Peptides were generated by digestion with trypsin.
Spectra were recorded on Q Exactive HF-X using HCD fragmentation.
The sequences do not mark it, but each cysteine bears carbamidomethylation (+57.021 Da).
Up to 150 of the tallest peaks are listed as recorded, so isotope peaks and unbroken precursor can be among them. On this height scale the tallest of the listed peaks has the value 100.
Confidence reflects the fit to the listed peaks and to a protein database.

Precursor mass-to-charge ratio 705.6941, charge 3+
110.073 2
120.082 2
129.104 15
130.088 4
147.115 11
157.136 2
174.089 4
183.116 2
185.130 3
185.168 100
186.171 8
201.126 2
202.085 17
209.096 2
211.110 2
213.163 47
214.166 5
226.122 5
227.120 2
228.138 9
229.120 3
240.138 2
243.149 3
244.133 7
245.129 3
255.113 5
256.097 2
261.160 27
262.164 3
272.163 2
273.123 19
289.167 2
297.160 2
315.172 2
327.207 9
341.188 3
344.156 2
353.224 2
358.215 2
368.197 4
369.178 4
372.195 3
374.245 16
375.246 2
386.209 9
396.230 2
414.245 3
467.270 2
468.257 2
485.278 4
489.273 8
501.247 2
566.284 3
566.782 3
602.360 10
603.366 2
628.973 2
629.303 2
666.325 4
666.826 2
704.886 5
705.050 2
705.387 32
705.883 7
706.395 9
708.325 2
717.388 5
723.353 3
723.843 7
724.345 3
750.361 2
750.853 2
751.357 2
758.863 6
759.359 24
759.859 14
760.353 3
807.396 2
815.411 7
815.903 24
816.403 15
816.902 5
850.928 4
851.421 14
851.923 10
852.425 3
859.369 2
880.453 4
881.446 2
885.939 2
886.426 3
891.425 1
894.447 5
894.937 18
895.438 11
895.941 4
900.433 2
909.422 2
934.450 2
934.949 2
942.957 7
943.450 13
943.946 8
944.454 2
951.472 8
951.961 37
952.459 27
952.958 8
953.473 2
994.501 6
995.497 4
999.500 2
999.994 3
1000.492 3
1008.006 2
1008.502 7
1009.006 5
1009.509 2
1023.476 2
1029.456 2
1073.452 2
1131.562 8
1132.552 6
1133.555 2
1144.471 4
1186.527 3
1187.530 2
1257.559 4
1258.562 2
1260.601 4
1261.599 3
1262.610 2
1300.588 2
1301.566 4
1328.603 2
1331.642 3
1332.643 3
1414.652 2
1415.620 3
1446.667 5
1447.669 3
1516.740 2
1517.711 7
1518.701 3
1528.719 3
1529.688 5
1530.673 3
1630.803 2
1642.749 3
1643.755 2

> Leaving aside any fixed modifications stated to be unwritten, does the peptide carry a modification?
Yes. On the peptide: deamidation on N8.

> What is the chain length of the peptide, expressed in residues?
Length: 19 residues.

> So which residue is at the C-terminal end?
Lysine, K.

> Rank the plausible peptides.
VLNSAIAN[+0.9840]AEHNYDLDINK
P(correct): 0.99
Other candidates: n/a

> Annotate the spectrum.
110.073 imm. H, 129.104 y1-H2O, 130.088 y1-NH3, 147.115 y1, 157.136 internal AI-CO, 174.089 internal NS-CO, 185.130 internal AI, 185.168 a2, 186.171 a2 M+1, 201.126 internal DL-CO, 202.085 internal NS, 213.163 b2, 214.166 b2 M+1, 228.138 internal LN, 229.120 internal DL, 243.149 y2-H2O, 244.133 y2-NH3, 255.113 internal NSA-H2O, 261.160 y2, 262.164 y2 M+1, 272.163 internal SAI, 273.123 internal NSA, 297.160 internal LNS-H2O, 315.172 internal LNS, 327.207 b3, 374.245 y3, 375.246 y3 M+1, 386.209 internal LNSA, 396.230 b4-H2O, 414.245 b4, 467.270 b5-H2O, 468.257 b5-NH3, 485.278 b5, 489.273 y4, 566.284 y9^2, 566.782 y9^2 M+1, 602.360 y5, 603.366 y5 M+1, 666.325 y11^2, 666.826 y11^2 M+1, 717.388 y6, 723.843 y12^2, 724.345 y12^2 M+1, 759.359 y13^2, 759.859 y13^2 M+1, 815.903 y14^2, 816.403 y14^2 M+1, 816.902 y14^2 M+2, 851.421 y15^2, 851.923 y15^2 M+1, 852.425 y15^2 M+2, 880.453 y7, 885.939 y16-H2O^2, 886.426 y16-NH3^2, 894.937 y16^2, 895.438 y16^2 M+1, 895.941 y16^2 M+2, 942.957 y17-H2O^2, 943.450 y17-NH3^2, 943.946 y17-NH3^2 M+1, 944.454 y17-NH3^2 M+2, 951.961 y17^2, 952.459 y17^2 M+1, 952.958 y17^2 M+2, 994.501 y8, 995.497 y8 M+1, 999.500 y18-H2O^2, 999.994 y18-NH3^2, 1000.492 y18-NH3^2 M+1, 1008.502 y18^2, 1009.006 y18^2 M+1, 1009.509 y18^2 M+2, 1131.562 y9, 1260.601 y10, 1261.599 y10 M+1, 1262.610 y10 M+2, 1331.642 y11, 1332.643 y11 M+1, 1446.667 y12, 1447.669 y12 M+1, 1517.711 y13, 1518.701 y13 M+1, 1630.803 y14

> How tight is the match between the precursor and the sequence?
The m/z should be 705.6833 in theory, so the error is +15.3 ppm.

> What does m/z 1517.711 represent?
That's y13 at m/z 1517.711, in other words the last 13 residues (ANAEHNYDLDINK), charge 1+.

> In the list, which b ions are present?
b2, b3, b4 and b5.